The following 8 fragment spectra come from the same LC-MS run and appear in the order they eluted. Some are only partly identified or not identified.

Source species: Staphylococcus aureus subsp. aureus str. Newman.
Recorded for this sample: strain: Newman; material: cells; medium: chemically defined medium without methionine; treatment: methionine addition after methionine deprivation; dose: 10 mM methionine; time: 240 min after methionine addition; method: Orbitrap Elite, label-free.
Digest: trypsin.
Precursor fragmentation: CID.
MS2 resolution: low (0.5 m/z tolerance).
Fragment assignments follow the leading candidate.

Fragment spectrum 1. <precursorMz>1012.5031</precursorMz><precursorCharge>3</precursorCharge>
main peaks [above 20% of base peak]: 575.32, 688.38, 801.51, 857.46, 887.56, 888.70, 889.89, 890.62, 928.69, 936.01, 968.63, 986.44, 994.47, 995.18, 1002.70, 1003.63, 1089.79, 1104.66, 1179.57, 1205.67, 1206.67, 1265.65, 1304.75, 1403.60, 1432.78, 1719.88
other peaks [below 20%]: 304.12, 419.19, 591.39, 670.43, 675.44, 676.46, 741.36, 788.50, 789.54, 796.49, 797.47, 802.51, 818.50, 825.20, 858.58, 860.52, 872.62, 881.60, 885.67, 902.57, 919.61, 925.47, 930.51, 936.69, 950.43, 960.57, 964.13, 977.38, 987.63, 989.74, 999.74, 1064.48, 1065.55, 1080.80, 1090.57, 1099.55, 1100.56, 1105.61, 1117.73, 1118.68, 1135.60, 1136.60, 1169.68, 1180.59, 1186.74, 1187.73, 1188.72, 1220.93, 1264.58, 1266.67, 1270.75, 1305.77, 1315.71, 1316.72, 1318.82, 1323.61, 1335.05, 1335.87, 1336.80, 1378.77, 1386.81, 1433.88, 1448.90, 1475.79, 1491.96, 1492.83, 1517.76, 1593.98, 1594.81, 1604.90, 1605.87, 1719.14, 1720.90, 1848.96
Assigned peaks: 968.63 [b17(2+)], 857.46 [y7], 1089.79 [b19(2+)], 1179.57 [b10], 928.69 [y16(2+)], 986.44 [y8], 936.01 [y24(3+)], 1719.88 [b15], 1403.60 [y24(2+)], 1720.90 [b15+i], 1186.74 [y10], 1335.05 [y23(2+)], 1064.48 [b9], 1099.55 [y9], 858.58 [y7+i], 1315.71 [y11], 860.52 [b15(2+)], 1220.93 [y21(2+)], 1323.61 [b23(2+)], 419.19 [b7(2+)], 1180.59 [b10+i], 1386.81 [y12], 1100.56 [y9+i], 1517.76 [y13 or b13], 825.20 [b14(2+)], 987.63 [y8+i], 919.61 [y16-H2O(2+)], 1169.68 [y10-NH3], 1848.96 [b16], 1316.72 [y11+i], 1065.55 [b9+i], 1187.73 [y10+i]
Suggested sequence: TQHEVNQNIDPLKMAESLEPEQLNEK with an M+1 precursor
Confidence: leaning, 75%
Lower-ranked matches: TQHEVNQN[Deamidated]IDPLKMAESLEPEQLNEK (doubtful, 15%); TQHEVN[Deamidated]QNIDPLKMAESLEPEQLNEK (doubtful, 5%)
Protein match: Acetolactate synthase (ilvB, A0A0H3K9N7)
Protein positions: 4-29
Precursor neutral mass: 3034.487 Da (M+1 peak)

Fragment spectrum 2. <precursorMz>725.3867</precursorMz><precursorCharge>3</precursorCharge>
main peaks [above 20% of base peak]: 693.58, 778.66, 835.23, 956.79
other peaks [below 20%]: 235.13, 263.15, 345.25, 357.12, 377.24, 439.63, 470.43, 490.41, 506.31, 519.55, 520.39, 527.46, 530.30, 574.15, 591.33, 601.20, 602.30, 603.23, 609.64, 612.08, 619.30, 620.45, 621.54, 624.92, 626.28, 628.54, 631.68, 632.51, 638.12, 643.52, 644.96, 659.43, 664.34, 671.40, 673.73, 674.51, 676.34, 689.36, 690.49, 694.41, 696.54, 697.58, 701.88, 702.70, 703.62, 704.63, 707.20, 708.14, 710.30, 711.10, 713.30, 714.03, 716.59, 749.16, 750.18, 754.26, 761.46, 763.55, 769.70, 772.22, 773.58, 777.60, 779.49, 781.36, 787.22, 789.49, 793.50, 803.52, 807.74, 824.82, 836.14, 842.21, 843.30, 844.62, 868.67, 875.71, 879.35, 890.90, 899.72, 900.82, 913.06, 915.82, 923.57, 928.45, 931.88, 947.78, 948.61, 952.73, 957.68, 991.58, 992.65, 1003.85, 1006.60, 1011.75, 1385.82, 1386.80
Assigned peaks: 778.66 [y14(2+)], 956.79 [y17(2+)], 693.58 [y12(2+)], 835.23 [y15(2+)], 750.18 [y13(2+)], 899.72 [y16(2+)], 619.30 [b5], 506.31 [b4], 674.51 [y6], 602.30 [b5-NH3], 235.13 [a2], 789.49 [b7], 620.45 [b5+i], 1385.82 [y12], 659.43 [b6-NH3], 1386.80 [y12+i], 377.24 [b3], 263.15 [b2], 603.23 [b5-NH3+i]
Suggested sequence: YVNELGLPAYDAH[Carbamidomethyl]VLTLTK
Confidence: tentative, 40%
Lower-ranked matches: YVNELGLPAYDAHVLTLTK[Carbamidomethyl] (doubtful, 15%)
Precursor neutral mass: 2173.138 Da

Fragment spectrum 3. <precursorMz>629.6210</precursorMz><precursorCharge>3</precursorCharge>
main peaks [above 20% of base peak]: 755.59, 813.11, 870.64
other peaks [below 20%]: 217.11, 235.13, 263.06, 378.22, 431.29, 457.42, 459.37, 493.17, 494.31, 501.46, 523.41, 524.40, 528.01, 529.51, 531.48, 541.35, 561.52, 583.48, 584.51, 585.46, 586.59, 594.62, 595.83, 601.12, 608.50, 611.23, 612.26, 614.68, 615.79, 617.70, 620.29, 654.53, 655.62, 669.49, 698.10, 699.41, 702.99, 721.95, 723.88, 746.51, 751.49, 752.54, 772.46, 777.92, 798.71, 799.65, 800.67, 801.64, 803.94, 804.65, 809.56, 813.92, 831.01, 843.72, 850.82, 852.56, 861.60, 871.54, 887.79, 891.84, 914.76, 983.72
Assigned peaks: 813.11 [y13(2+)], 870.64 [y14(2+)], 755.59 [y12(2+)], 698.10 [y11(2+)], 861.60 [y14-H2O(2+)], 263.06 [b2], 669.49 [y10(2+)], 803.94 [y13-H2O(2+)], 235.13 [a2], 378.22 [b3]
Suggested sequence: FDDN[Deamidated]GFEFYKESLFK
Confidence: confident, 98%
Modifications: deamidation on N4
Explained intensity: 63%
Bonds covered: 5 of 14
Protein match: Uncharacterized protein SAV1921 (SAV1921, Q99SW6)
Protein positions: 173-187
Precursor neutral mass: 1885.841 Da

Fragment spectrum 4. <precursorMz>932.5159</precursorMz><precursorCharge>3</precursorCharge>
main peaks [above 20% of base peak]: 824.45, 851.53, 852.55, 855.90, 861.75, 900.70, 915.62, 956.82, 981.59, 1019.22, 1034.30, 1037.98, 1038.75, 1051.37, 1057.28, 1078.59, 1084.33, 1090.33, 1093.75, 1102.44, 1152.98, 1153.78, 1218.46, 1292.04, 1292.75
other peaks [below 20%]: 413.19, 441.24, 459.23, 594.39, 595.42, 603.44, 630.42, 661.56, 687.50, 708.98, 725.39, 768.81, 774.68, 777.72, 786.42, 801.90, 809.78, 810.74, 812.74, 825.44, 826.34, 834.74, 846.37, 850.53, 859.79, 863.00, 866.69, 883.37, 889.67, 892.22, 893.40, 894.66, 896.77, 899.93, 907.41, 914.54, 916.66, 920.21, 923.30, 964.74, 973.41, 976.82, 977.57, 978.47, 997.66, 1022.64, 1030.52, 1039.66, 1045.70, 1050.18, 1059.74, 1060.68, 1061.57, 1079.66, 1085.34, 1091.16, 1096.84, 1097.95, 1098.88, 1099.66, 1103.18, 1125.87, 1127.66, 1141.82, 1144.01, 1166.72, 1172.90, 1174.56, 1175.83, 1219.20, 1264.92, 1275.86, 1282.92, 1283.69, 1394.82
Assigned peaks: 1292.04 [y21(2+)], 861.75 [y21(3+)], 1152.98 [y19(2+)], 851.53 [y7], 1218.46 [y20(2+)], 1038.75 [y17(2+)], 1102.44 [y18(2+)], 900.70 [y15(2+)], 852.55 [y7+i], 1127.66 [b9], 883.37 [b7], 964.74 [y8], 777.72 [y13(2+)], 1275.86 [b21(2+)], 708.98 [y12(2+)]
Suggested sequence: IVFMTQYLMN[Deamidated]HPNKLIPLTFFVK
Confidence: tentative, 45%
Lower-ranked matches: IVFMTQYLMNHPNKLIPLTFFVK with an M+1 precursor (doubtful, 25%); IVFMTQYLMNHPN[Deamidated]KLIPLTFFVK (doubtful, 20%)
Protein match: Pur operon repressor (purR, A0A0H3KB19)
Protein positions: 9-31
Precursor neutral mass: 2794.526 Da

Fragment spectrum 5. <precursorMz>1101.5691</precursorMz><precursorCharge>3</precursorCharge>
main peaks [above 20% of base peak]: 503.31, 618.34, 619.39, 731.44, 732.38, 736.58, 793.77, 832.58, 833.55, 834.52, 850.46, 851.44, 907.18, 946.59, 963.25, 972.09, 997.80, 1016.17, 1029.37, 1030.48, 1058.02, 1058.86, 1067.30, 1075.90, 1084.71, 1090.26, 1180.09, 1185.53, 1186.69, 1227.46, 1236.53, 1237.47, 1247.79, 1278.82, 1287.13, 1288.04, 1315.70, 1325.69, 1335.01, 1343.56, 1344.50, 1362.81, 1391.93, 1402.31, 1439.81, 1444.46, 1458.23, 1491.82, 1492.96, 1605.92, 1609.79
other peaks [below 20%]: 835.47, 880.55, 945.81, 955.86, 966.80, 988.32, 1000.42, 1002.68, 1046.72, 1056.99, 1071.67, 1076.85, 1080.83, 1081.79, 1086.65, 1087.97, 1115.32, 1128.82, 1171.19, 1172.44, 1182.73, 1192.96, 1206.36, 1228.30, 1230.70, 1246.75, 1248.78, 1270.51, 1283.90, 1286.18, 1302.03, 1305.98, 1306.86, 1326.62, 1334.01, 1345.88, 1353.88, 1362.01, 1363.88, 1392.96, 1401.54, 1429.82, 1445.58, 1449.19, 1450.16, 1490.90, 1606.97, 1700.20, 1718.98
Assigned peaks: 618.34 [y5], 832.58 [y7 or b9], 850.46 [b19(2+)], 619.39 [y5+i], 793.77 [b18(2+)], 503.31 [y4], 731.44 [y6], 1247.79 [b14], 1248.78 [b14+i], 945.81 [y8], 1171.19 [y23(2+)], 1246.75 [y11], 1286.18 [b27(2+)], 1056.99 [y20(2+) or b23(2+)], 1490.90 [y13]
Suggested sequence: GIAVGHISPEAASGGPIALIEDGDEITIDLTNR with an M+1 precursor
Confidence: tentative, 40%
Lower-ranked matches: GIAVGHISPEAASGGPIALIEDGDEITIDLTN[Deamidated]R (doubtful, 15%)
Precursor neutral mass: 3301.685 Da (M+1 peak)

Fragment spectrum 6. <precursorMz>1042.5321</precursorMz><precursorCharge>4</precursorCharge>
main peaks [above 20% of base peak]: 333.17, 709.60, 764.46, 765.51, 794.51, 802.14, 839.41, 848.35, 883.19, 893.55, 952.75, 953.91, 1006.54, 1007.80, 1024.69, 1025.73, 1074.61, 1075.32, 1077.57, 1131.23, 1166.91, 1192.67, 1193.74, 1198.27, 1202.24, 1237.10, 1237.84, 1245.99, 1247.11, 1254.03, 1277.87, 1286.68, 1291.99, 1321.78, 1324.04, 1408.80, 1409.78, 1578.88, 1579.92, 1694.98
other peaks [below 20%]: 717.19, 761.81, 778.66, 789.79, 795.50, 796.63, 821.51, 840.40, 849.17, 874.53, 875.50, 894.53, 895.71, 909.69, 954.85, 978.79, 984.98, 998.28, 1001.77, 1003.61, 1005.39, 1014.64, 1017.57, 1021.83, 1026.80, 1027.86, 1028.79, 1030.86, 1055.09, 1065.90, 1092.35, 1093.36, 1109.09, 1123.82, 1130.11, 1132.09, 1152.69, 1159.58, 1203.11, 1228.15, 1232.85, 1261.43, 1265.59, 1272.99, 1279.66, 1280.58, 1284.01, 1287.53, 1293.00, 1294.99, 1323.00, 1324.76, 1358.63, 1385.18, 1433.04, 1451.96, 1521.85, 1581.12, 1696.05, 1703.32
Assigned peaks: 764.46 [y6], 1408.80 [y12], 1237.10 [y23(2+) or b23-H2O(2+)], 1166.91 [b21(2+)], 1074.61 [b19(2+)], 1006.54 [y8], 893.55 [y7], 1131.23 [b20(2+)], 1245.99 [b23(2+)], 1324.04 [b25(2+)], 1578.88 [y14], 1192.67 [y10], 1321.78 [y11], 839.41 [b7 or y15(2+)], 883.19 [y16(2+) or b25(3+)], 765.51 [y6+i], 1077.57 [y9], 1409.78 [y12+i], 1579.92 [y14+i], 1694.98 [b15], 1202.24 [b22(2+)], 1193.74 [y10+i], 1696.05 [b15+i], 894.53 [y7+i], 1324.76 [a12], 875.50 [y7-H2O], 1521.85 [y13], 1451.96 [y27(2+)], 821.51 [b7-H2O]
Suggested sequence: TH[Carbamidomethyl]LSDLDIANQSTLQPIKDIAASVGISEDALEPYGHYK
Confidence: doubtful, 30%
Lower-ranked matches: [Carbamidomethyl]-THLSDLDIANQSTLQPIKDIAASVGISEDALEPYGHYK (doubtful, 15%); THLSD[Carbamidomethyl]LDIANQSTLQPIKDIAASVGISEDALEPYGHYK (doubtful, 10%); THLSDLD[Carbamidomethyl]IANQSTLQPIKDIAASVGISEDALEPYGHYK (doubtful, 10%)
Precursor neutral mass: 4166.099 Da

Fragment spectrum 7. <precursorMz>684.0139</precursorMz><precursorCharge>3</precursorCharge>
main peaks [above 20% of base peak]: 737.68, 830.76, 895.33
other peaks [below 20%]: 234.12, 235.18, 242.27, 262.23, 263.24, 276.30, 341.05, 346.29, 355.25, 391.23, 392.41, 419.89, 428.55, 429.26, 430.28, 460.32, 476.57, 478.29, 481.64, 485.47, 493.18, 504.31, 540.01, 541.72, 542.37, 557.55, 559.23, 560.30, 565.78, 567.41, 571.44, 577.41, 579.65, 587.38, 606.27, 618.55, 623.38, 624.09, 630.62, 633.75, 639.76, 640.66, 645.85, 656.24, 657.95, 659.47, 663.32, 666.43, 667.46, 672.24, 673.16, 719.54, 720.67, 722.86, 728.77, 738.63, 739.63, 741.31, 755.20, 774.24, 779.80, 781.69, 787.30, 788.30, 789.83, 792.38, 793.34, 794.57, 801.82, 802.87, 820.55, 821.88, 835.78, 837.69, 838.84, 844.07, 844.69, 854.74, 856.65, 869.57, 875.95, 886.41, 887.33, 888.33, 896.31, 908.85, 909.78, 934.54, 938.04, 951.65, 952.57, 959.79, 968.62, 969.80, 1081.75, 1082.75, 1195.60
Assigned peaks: 895.33 [y15(2+)], 737.68 [y12(2+)], 830.76 [y14(2+)], 886.41 [y15-H2O(2+) or y15-NH3(2+)], 787.30 [y13(2+) or b7-H2O], 559.23 [b5-H2O], 234.12 [a2], 666.43 [b11(2+)], 623.38 [y10(2+)], 391.23 [b3], 262.23 [b2], 460.32 [b4-H2O], 719.54 [y6], 504.31 [y4], 856.65 [y7], 560.30 [b5-H2O+i], 478.29 [b4], 392.41 [b3+i], 720.67 [y6+i]
Suggested sequence: [Carbamidomethyl]-GFESVIDYLLHSQEVTR
Confidence: leaning, 65%
Precursor neutral mass: 2049.020 Da

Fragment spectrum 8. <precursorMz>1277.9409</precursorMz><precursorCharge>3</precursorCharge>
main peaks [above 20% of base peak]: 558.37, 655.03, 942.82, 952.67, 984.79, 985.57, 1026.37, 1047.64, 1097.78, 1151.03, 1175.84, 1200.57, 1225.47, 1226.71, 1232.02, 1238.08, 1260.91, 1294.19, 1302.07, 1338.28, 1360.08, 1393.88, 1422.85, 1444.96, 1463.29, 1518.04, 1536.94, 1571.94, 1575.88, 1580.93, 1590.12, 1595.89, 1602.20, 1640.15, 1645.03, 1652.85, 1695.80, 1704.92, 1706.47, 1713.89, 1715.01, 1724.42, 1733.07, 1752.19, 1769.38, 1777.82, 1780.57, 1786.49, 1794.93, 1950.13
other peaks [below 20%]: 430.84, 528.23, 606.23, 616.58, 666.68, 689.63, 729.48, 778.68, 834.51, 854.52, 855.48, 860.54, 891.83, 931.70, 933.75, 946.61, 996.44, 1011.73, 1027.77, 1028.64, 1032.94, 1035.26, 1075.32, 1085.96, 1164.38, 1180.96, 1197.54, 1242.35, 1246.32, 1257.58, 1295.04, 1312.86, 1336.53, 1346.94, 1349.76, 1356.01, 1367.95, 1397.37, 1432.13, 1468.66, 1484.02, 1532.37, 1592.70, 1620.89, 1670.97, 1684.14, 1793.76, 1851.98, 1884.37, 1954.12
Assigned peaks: 1794.93 [b32(2+)], 984.79 [y8], 1640.15 [b30(2+)], 1536.94 [y27-H2O(2+)], 1097.78 [y9], 1645.03 [y14 or y29-NH3(2+)], 1468.66 [b13], 855.48 [b8], 1075.32 [y19(2+)], 1432.13 [y25(2+)], 1367.95 [y24(2+)]
Suggested sequence: MNPLAQSLNEQLQ[Deamidated]QSNATAFTMLSDLGQNMFYPK
Confidence: doubtful, 15%
Lower-ranked matches: MNPLAQSLNEQLQQSN[Deamidated]ATAFTMLSDLGQNMFYPK (doubtful, 10%); MNPLAQSLNEQ[Deamidated]LQQSNATAFTMLSDLGQNMFYPK (doubtful, 5%); MN[Deamidated]PLAQSLNEQLQQSNATAFTMLSDLGQNMFYPK (doubtful, 5%)
Precursor neutral mass: 3830.801 Da